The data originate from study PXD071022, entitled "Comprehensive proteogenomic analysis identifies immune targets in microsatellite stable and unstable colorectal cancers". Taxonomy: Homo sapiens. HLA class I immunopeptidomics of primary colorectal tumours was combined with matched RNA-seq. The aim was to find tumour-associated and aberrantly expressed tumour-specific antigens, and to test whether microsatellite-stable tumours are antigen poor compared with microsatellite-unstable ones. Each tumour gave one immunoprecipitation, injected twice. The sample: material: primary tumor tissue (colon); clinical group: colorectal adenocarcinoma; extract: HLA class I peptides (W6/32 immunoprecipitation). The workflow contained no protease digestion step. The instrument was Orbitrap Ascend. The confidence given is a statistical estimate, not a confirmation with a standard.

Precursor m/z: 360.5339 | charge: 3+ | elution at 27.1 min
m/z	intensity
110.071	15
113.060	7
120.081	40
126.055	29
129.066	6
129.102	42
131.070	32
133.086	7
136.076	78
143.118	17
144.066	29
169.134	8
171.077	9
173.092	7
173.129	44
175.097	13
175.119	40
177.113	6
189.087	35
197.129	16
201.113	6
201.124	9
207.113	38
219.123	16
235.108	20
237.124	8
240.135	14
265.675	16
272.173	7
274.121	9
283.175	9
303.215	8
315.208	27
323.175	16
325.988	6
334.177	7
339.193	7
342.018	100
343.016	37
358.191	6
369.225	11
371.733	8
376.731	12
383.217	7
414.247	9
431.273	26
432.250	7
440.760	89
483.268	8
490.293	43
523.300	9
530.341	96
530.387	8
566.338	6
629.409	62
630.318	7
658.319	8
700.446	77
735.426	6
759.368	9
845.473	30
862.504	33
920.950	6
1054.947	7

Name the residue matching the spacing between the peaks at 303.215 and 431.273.
Gap of 128.058 observed, consistent with residue mass 128.059 for glutamine (Q).

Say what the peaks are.
  175.12 y1 +R
  303.22 y2 +K
  431.27 y3 +Q
  530.34 y4 +V
  265.68 y4 2+
  629.41 y5 +V
  315.21 y5 2+
  700.45 y6 +A
  414.25 y3-NH3
  759.37 b7-H2O
  189.09 a2
  334.18 internal YAV
  136.08 imm Y

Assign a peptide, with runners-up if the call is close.
DTYAVVQKR
Estimated probability: 99%

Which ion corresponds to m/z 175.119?
m/z: 175.119 | Ion: y1 | Description: the last residue (R), charge 1+

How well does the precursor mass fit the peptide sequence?
Theory gives m/z 360.5330; the error is then +2.6 ppm.

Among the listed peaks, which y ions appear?
y1, y2, y3, y4, y5 and y6.

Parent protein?
Tyrosine-protein phosphatase non-receptor type 18 (PTPN18, Q99952), residues 352 to 360.